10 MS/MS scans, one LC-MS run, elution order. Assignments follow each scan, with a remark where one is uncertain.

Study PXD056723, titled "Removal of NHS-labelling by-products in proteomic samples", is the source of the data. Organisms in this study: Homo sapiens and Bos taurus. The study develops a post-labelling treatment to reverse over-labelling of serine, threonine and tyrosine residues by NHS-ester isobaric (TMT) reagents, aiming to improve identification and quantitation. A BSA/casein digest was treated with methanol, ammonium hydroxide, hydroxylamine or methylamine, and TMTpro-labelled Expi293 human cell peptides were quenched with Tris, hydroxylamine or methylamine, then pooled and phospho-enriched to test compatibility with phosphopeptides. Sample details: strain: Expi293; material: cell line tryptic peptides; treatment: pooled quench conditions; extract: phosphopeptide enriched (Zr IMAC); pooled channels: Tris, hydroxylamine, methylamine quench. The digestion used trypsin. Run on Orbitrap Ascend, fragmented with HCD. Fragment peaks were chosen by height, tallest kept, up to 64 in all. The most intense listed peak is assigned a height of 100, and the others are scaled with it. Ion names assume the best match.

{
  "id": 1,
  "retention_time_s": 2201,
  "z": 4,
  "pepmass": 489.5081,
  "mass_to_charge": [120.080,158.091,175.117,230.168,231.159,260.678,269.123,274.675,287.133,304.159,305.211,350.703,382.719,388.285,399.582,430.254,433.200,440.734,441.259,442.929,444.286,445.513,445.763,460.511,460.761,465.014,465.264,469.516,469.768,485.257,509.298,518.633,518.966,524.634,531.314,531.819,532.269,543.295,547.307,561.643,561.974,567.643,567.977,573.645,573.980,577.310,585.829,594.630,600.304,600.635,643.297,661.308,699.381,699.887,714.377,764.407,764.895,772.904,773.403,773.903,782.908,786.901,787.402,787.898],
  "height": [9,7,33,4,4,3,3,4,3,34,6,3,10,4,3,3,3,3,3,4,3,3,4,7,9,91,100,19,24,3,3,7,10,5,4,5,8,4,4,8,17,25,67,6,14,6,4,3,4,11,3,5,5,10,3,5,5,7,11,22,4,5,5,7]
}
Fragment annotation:
y1 175.12
y2 304.16
y3 433.20
y4 532.27
y5 661.31
y6^2 547.31
b1^2 231.16
b2^2 274.68
y1-NH3 158.09
y2-NH3 287.13
y5-H2O 643.30
b2-NH3 531.31
b4-H3PO4^2 382.72
precursor-H3PO4^4 465.01
imm F 120.08
tag ion 305.21
precursor-H3PO4^4 13C 465.26
Call: [TMTpro]-RSFS[Phospho]K[TMTpro]EVEER
Certainty: 90%
Other candidates: [TMTpro]-RS[Phospho]FSK[TMTpro]EVEER [5%]
Modified residues: a TMTpro tag on the N-terminus, phosphorylation on S4 and a TMTpro tag on K5
Formula: C69[13C]14H138N19[15N]4O28P
Theoretical neutral mass: 1954.0170 Da
Precursor error: -7.0 ppm
Share of listed intensity explained: 45%

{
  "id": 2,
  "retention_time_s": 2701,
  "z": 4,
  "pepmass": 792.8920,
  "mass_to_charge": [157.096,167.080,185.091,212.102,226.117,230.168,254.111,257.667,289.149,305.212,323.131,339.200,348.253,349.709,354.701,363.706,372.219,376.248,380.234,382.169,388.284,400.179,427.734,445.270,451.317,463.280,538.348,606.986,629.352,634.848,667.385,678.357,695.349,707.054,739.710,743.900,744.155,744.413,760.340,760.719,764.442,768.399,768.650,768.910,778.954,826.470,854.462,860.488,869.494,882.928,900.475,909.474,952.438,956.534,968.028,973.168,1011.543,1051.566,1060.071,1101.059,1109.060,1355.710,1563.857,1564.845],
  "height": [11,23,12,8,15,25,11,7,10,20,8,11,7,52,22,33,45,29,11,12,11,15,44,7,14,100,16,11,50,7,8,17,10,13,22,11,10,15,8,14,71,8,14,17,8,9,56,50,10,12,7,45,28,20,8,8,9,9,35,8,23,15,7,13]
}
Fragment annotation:
y1 451.32
y2 538.35
y3 667.39
y4 764.44
y12^2 909.47
y14^3 678.36
y16^2 1109.06
y16^3 739.71
b1 376.25
b2 463.28
b6 952.44
y8-H3PO4^2 634.85
y12-H3PO4^2 860.49
y12-H2O^2 900.48
y14-H3PO4^2 968.03
y15-H3PO4^2 1011.54
y16-H3PO4^2 1060.07
b2-H2O 445.27
b4-H3PO4 629.35
b6-H3PO4 854.46
a1 348.25
precursor-H3PO4^4 768.40
int SP-CO 157.10
int SP-H2O 167.08
int SP 185.09
int PQ 226.12
int QPL 339.20
int QPSS 400.18
tag ion 305.21
precursor-H3PO4^4 13C 768.65
Call: [TMTpro]-ASPS[Phospho]PQPSSQPLQIHRQT[Phospho]PESK[TMTpro]
Certainty: 98%
Modified residues: a TMTpro tag on the N-terminus, phosphorylation on S4, phosphorylation on T18 and a TMTpro tag on K22
Formula: C118[13C]14H218N34[15N]4O47P2
Theoretical neutral mass: 3167.5663 Da
Precursor error: -8.6 ppm
Share of listed intensity explained: 58%

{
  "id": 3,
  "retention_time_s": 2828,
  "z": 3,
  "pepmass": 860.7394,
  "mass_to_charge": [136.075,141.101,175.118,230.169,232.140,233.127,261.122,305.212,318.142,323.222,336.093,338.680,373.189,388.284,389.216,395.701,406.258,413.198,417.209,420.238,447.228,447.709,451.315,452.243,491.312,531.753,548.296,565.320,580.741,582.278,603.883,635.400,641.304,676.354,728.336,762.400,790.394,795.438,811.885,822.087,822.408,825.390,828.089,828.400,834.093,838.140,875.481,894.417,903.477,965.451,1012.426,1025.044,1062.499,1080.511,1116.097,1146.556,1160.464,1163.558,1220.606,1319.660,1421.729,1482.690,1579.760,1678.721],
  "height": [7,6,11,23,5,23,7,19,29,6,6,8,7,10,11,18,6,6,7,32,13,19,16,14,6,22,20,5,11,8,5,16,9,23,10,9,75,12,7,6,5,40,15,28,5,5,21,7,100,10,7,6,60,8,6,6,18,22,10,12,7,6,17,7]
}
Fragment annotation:
y1 175.12
y2 232.14
y4 447.23
y6 641.30
y7 728.34
y8 825.39
y8^2 413.20
y11 1160.46
y11^2 580.74
b1 420.24
b2 548.30
b3 676.35
b4 790.39
b5 903.48
b8 1220.61
y9-H3PO4 894.42
y9-H3PO4^2 447.71
y10-H3PO4 965.45
y11-H3PO4 1062.50
y11-H3PO4^2 531.75
y12-H3PO4 1163.56
y12-H3PO4^2 582.28
y15-H3PO4 1482.69
y16-H3PO4 1579.76
b7-NH3 1146.56
a4 762.40
a5 875.48
int PY-CO 233.13
int PY 261.12
int PYG 318.14
int PAS[Phospho] 336.09
int PYGV 417.21
imm Y 136.08
tag ion 305.21
Call: [TMTpro]-DQQNLPYGVTPAS[Phospho]PSGHSQGR
Certainty: 99%
Modified residues: a TMTpro tag on the N-terminus and phosphorylation on S13
Formula: C100[13C]7H168N31[15N]2O39P
Theoretical neutral mass: 2579.2090 Da
Precursor error: -4.9 ppm
Share of listed intensity explained: 70%

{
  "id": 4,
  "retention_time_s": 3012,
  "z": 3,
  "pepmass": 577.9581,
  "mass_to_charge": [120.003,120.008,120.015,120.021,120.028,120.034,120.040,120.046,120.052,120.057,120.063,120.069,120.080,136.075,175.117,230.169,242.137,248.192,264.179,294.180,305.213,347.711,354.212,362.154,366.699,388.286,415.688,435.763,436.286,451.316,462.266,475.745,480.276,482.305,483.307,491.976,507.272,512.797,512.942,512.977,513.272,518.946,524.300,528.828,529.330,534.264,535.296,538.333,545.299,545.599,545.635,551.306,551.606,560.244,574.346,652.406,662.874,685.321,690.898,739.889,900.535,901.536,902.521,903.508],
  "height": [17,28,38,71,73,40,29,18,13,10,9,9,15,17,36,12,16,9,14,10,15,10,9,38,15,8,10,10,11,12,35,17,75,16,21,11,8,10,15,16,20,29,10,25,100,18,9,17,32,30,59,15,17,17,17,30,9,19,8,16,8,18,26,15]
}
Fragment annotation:
y1 175.12
y6 652.41
y8 902.52
b4^2 415.69
y3-NH3 354.21
y5-NH3 538.33
b4-H3PO4^2 366.70
precursor-H3PO4^3 545.30
imm Y 136.08
tag ion 305.21
precursor-H3PO4^3 13C 545.64
Call: [TMTpro]-RSS[Phospho]DSYPLAPVR
Certainty: 50%
Other candidates: [TMTpro]-RS[Phospho]SDSYPLAPVR [35%]

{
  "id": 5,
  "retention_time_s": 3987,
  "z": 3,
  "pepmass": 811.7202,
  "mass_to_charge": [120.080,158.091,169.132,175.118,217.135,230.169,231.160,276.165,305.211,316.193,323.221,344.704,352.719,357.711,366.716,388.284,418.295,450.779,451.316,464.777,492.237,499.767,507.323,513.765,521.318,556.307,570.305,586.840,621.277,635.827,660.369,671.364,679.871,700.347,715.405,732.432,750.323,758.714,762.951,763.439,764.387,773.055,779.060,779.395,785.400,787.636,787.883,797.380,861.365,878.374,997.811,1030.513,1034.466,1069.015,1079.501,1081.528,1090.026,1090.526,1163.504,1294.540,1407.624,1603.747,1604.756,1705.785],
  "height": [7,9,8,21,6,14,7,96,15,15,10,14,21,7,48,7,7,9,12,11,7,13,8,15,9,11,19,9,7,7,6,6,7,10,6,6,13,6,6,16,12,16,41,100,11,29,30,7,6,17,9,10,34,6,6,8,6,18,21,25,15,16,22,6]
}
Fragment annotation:
y1 175.12
y2 276.17
y4 492.24
y5 621.28
y6 750.32
y7 878.37
y9 1034.47
y10 1163.50
y11 1294.54
y12 1407.62
y14 1603.75
b1^2 231.16
b6^2 513.77
b7^2 570.31
b8^2 635.83
b9^2 700.35
b16^2 1079.50
y1-NH3 158.09
b3-H3PO4^2 316.19
b4-H3PO4 732.43
b4-H3PO4^2 366.72
b6-H3PO4^2 464.78
b7-H3PO4^2 521.32
b8-H3PO4^2 586.84
b10-H3PO4^2 679.87
b16-H3PO4^2 1030.51
precursor-H3PO4^3 779.06
tag ion 305.21
precursor-H3PO4^3 13C 779.40
y14 13C 1604.76
Call: [TMTpro]-RTS[Phospho]TPVIMEGVQEETDTR
Certainty: 70%
Other candidates: [TMTpro]-RTST[Phospho]PVIMEGVQEETDTR [20%]; [TMTpro]-RT[Phospho]STPVIMEGVQEETDTR [10%]

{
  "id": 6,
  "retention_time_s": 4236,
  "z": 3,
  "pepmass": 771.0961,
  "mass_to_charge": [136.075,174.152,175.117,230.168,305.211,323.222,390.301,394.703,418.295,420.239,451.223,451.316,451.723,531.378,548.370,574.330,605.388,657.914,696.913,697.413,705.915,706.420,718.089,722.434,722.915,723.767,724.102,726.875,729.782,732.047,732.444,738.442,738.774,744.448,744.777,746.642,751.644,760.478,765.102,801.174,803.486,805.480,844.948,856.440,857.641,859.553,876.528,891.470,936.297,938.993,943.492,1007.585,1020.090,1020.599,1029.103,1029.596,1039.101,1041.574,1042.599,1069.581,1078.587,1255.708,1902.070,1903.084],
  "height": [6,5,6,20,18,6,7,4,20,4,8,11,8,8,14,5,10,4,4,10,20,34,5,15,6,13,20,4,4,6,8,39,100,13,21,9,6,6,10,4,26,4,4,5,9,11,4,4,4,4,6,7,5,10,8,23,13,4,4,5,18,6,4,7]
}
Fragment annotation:
y1 451.32
y2 548.37
y3 605.39
y5 803.49
y10^2 726.88
b1 418.30
b2 531.38
b5 760.48
b6 859.55
y15-NH3^2 938.99
b11-H3PO4^2 705.92
b13-H2O^2 844.95
a1 390.30
precursor-H3PO4^3 738.44
precursor-H2O^3 765.10
tag ion 305.21
b11-H3PO4^2 13C 706.42
precursor-H3PO4^3 13C 738.77
Call: [TMTpro]-LIGTAVPQRTS[Phospho]PTGPK[TMTpro]
Certainty: 90%
Other candidates: [TMTpro]-LIGTAVPQRT[Phospho]SPTGPK[TMTpro] [5%]
Modified residues: a TMTpro tag on the N-terminus, phosphorylation on S11 and a TMTpro tag on K16
Formula: C87[13C]14H174N23[15N]4O31P
Theoretical neutral mass: 2310.2958 Da
Precursor error: -12.7 ppm
Share of listed intensity explained: 49%

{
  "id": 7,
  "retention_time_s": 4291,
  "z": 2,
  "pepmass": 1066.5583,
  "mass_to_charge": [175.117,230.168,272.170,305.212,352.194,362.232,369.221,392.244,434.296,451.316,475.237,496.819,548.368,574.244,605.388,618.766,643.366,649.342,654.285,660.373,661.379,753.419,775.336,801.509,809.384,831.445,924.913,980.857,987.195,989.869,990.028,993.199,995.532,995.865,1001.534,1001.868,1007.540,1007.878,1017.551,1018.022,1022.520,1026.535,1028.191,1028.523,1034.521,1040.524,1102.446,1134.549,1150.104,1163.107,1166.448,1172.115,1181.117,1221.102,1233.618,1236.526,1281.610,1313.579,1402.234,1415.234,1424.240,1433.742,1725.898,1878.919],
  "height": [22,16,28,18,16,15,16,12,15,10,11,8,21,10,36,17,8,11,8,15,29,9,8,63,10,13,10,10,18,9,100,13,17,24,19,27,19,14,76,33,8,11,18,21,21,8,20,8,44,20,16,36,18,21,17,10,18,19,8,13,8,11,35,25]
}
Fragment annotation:
y1 451.32
y2 548.37
y3 605.39
y5 801.51
b1 392.24
b4 649.34
b6-H3PO4 831.45
b9-H3PO4 1134.55
b10-H3PO4 1233.62
b10-H2O 1313.58
tag ion 305.21
Call: [TMTpro]-SAADS[Phospho]ISESVPVGPK[TMTpro]
Certainty: 80%
Other candidates: [TMTpro]-SAADSIS[Phospho]ESVPVGPK[TMTpro] [10%]

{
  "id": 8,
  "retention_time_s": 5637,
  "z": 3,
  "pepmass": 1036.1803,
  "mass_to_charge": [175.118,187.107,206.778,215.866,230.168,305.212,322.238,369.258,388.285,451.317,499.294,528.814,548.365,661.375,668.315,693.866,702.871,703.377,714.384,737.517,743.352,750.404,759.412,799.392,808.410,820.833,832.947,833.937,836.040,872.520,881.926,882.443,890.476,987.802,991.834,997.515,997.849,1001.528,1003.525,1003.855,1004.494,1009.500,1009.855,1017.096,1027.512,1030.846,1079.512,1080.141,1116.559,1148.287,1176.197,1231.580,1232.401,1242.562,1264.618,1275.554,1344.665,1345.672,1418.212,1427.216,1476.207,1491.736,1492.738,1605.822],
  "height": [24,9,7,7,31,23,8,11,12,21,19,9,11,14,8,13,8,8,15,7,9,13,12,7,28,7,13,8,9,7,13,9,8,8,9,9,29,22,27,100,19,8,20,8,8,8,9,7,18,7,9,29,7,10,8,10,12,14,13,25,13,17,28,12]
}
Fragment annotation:
y1 175.12
y4 499.29
y6 714.38
y9 1001.53
y10 1116.56
y11 1231.58
y12 1344.67
y13 1491.74
b1 737.52
b1^2 369.26
b9^2 881.93
b4-H3PO4^2 528.81
b7-H3PO4^2 702.87
b7-NH3^2 743.35
b8-H3PO4^2 759.41
b8-H2O^2 799.39
b9-H3PO4^2 832.95
precursor-H3PO4^3 1003.53
tag ion 305.21
b7-H3PO4^2 13C 703.38
y12 13C 1345.67
y13 13C 1492.74
Call: [TMTpro]-K[TMTpro]YSS[Phospho]C[Carbamidomethyl]STIFLDDSTVSQPNLR
Certainty: 50%
Other candidates: [TMTpro]-K[TMTpro]YS[Phospho]SC[Carbamidomethyl]STIFLDDSTVSQPNLR [45%]

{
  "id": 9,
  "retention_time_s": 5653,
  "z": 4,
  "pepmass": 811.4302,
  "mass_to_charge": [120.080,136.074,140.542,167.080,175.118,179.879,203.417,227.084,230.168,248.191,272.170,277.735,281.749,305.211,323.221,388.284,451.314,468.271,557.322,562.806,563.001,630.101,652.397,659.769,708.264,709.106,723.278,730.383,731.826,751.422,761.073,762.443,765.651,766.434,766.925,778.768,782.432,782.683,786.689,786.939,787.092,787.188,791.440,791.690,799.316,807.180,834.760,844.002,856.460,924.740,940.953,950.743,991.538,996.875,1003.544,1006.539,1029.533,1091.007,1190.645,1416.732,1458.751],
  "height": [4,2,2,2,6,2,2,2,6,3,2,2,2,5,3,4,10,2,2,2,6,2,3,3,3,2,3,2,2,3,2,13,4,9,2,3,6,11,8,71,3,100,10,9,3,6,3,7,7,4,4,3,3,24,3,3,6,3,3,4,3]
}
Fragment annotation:
y1 451.31
y16^2 1190.65
b1 468.27
b3 652.40
b4 766.43
b7^2 557.32
b10 1458.75
y11-H3PO4^2 844.00
precursor-H3PO4^4 786.94
precursor-NH3^4 807.18
imm F 120.08
imm Y 136.07
tag ion 305.21
precursor-H3PO4^4 13C 787.19
Call: [TMTpro]-YAINPHLTEDQRFPQLRLS[Phospho]QK[TMTpro]
Certainty: 90%
Modified residues: a TMTpro tag on the N-terminus, phosphorylation on S19 and a TMTpro tag on K21
Formula: C130[13C]14H231N36[15N]4O42P
Theoretical neutral mass: 3241.7258 Da
Precursor error: -10.5 ppm
Share of listed intensity explained: 52%

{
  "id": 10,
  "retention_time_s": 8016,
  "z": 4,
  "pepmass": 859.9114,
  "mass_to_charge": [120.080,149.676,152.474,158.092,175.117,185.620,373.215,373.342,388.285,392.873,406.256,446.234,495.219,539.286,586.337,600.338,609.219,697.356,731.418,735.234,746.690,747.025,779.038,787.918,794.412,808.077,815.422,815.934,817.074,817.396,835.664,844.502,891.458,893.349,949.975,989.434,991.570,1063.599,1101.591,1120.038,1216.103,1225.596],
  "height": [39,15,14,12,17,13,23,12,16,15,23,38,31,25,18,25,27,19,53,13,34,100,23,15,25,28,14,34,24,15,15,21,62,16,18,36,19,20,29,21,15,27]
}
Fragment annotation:
y1 175.12
y3 373.22
y9 989.43
y9^2 495.22
b1 406.26
b4 731.42
b5 844.50
b6 991.57
b8^2 600.34
b12^2 815.42
b15^2 949.98
b18^3 746.69
b19^3 779.04
y1-NH3 158.09
y5-H3PO4 539.29
y7-H3PO4 697.36
y8-H3PO4 794.41
y9-H3PO4 891.46
y9-H3PO4^2 446.23
y11-H3PO4 1101.59
int PGDHSD 609.22
imm F 120.08
Call: [TMTpro]-TPLDLFAHFGPEPGDHSDPLPPSAPS[Phospho]PTR
Certainty: 98%
Modified residues: a TMTpro tag on the N-terminus and phosphorylation on S26
Formula: C146[13C]7H228N37[15N]2O49P
Theoretical neutral mass: 3435.6461 Da
Precursor error: -8.6 ppm
Share of listed intensity explained: 58%